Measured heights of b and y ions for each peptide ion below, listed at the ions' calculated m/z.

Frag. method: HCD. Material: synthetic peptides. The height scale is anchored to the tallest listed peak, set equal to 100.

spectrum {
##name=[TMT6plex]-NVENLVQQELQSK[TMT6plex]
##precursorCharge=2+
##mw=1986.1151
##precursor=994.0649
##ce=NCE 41
# Peak m/z	Abundance [%]	label
1283.679	3	b9
1188.679	3	y8
1154.637	3	b8
1089.610	5	y7
1026.578	8	b7
961.552	5	y6
898.520	19	b6
833.493	7	y5
799.451	42	b5
704.450	17	y4
686.367	80	b4
591.366	22	y3
572.324	50	b3
463.308	41	y2
443.282	39	b2
376.276	30	y1
344.213	100	b1
}

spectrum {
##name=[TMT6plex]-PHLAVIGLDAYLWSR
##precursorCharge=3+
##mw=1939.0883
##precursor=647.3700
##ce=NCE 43
# Peak m/z	Abundance [%]	label
1193.631	4	y10
1080.547	14	y9
1023.526	2	y8
917.577	3	b7
910.442	12	y7
860.556	2	b6
795.415	24	y6
747.471	20	b5
724.378	11	y5
648.403	65	b4
577.366	30	b3
573.348	2	b9^2+
561.314	11	y4
464.282	100	b2
459.292	3	b7^2+
448.230	11	y3
430.781	1	b6^2+
374.239	16	b5^2+
324.705	85	b4^2+
289.187	72	b3^2+
262.151	8	y2
232.645	34	b2^2+
175.119	20	y1
}

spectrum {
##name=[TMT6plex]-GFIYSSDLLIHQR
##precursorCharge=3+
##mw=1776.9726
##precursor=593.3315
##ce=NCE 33
# Peak m/z	Abundance [%]	label
1338.751	2	b10
1231.643	2	y10
1225.667	8	b9
1112.583	20	b8
1068.580	12	y9
999.498	63	b7
981.548	15	y8
894.516	17	y7
884.472	3	b6
802.438	2	b12^2+
797.440	17	b5
779.489	20	y6
738.408	3	b11^2+
710.407	52	b4
666.405	65	y5
553.320	100	y4
547.344	92	b3
534.793	5	y9^2+
491.277	8	y8^2+
447.761	7	y7^2+
440.236	82	y3
434.260	28	b2
390.248	13	y6^2+
333.706	15	y5^2+
303.178	25	y2
277.164	18	y4^2+
220.622	20	y3^2+
175.119	20	y1
}

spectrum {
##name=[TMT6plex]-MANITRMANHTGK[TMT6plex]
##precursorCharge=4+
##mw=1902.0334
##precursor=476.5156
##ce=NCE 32
# Peak m/z	Abundance [%]	label
1232.644	1	b9
771.922	1	y12^2+
685.355	11	b10^2+
659.375	3	b4
622.840	2	y9^2+
616.826	100	b9^2+
572.316	1	y8^2+
559.804	7	b8^2+
546.291	10	b3
534.345	31	y3
524.286	1	b7^2+
509.929	2	b12^3+
494.266	1	y7^2+
490.922	5	b11^3+
458.765	3	b6^2+
457.239	7	b10^3+
433.297	56	y2
428.746	1	y6^2+
376.276	8	y1
361.211	1	b1
336.206	2	y4^2+
267.676	2	y3^2+
}

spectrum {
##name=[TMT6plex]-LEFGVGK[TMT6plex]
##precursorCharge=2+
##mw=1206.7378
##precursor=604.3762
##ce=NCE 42
# Peak m/z	Abundance [%]	label
865.498	46	y6
832.477	14	b6
775.455	31	b5
736.456	58	y5
676.387	63	b4
619.365	34	b3
589.387	62	y4
532.366	24	y3
472.297	100	b2
433.297	85	y2
376.276	32	y1
343.254	66	b1
}

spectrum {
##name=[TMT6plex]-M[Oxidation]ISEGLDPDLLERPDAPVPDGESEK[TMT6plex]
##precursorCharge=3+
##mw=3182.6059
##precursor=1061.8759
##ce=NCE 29
# Peak m/z	Abundance [%]	label
1469.732	6	y12
1404.211	3	y24^2+
1372.679	2	y11
1347.669	5	y23^2+
1304.153	3	y22^2+
1257.652	35	y10
1239.632	6	y21^2+
1203.607	15	b20^2+
1186.615	9	y9
1154.579	2	y19^2+
1097.567	100	b18^2+
1097.065	92	y18^2+
1089.562	2	y8
1088.550	5	b8
999.506	2	b16^2+
991.497	65	b7
991.026	29	y16^2+
990.494	22	y7
963.988	17	b15^2+
876.470	3	b6
857.948	2	b13^2+
813.420	6	y13^2+
778.414	35	y5
706.364	3	b4
592.350	8	y3
577.322	2	b3
505.318	3	y2
495.751	2	y7^2+
490.290	5	b2
377.206	8	b1
376.276	12	y1
}

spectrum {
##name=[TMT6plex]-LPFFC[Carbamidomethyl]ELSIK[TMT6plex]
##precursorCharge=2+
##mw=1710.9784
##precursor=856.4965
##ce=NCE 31
# Peak m/z	Abundance [%]	label
1369.739	100	y9
1336.717	5	b9
1272.686	4	y8
1223.633	7	b8
1136.601	7	b7
1125.618	11	y7
1023.517	8	b6
978.549	15	y6
894.474	3	b5
818.518	8	y5
734.444	7	b4
689.476	12	y4
685.373	26	y9^2+
587.375	5	b3
576.392	19	y3
489.360	9	y2
440.307	2	b2
376.276	27	y1
343.254	94	b1
}

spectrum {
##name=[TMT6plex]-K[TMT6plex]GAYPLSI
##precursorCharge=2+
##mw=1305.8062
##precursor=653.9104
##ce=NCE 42
# Peak m/z	Abundance [%]	label
878.550	19	b4
715.487	22	b3
644.450	10	b2
588.363	3	b7^2+
587.428	10	b1
544.847	13	b6^2+
488.305	18	b5^2+
439.779	100	b4^2+
429.271	4	y4
332.218	1	y3
219.134	12	y2
132.102	7	y1
}

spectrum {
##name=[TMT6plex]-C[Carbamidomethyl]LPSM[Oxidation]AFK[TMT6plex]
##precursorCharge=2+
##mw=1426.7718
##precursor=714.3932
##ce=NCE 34
# Peak m/z	Abundance [%]	label
1052.511	2	b7
1038.586	4	y7
925.501	22	y6
905.442	2	b6
834.405	3	b5
828.449	1	y5
741.417	2	y4
687.370	6	b4
600.338	2	b3
594.381	18	y3
523.344	16	y2
519.796	3	y7^2+
503.285	81	b2
463.254	4	y6^2+
390.201	100	b1
376.276	25	y1
}

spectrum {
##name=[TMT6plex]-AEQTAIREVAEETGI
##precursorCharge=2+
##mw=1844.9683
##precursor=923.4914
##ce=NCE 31
# Peak m/z	Abundance [%]	label
1545.776	5	y14
1416.733	8	y13
1298.727	4	b10
1288.674	6	y12
1227.689	4	b9
1187.627	7	y11
1128.621	2	b8
1116.589	3	y10
1003.505	9	y9
999.578	3	b7
857.944	56	b14^2+
843.477	17	b6
829.433	74	b13^2+
778.910	100	b12^2+
730.393	14	b5
718.362	2	y7
714.388	61	b11^2+
659.356	8	b4
649.867	19	b10^2+
619.293	3	y6
614.348	18	b9^2+
564.814	16	b8^2+
558.308	13	b3
548.256	3	y5
500.293	5	b7^2+
430.250	29	b2
419.214	3	y4
301.207	25	b1
290.171	14	y3
189.123	9	y2
132.102	3	y1
}

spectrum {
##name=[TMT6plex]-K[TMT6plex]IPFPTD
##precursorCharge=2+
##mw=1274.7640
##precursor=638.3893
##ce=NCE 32
# Peak m/z	Abundance [%]	label
944.633	21	b4
797.565	1	b3
700.512	26	b2
689.350	4	y6
587.428	23	b1
576.266	10	y5
571.871	25	b6^2+
521.347	7	b5^2+
479.214	4	y4
472.820	100	b4^2+
332.145	56	y3
235.092	7	y2
}

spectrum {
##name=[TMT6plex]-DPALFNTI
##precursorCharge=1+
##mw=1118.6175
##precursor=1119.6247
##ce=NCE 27
# Peak m/z	Abundance [%]	label
988.530	47	b7
887.482	52	b6
775.435	60	y7
773.440	88	b5
626.371	100	b4
607.345	3	y5
513.287	48	b3
494.261	3	y4
442.250	6	b2
345.197	95	b1
}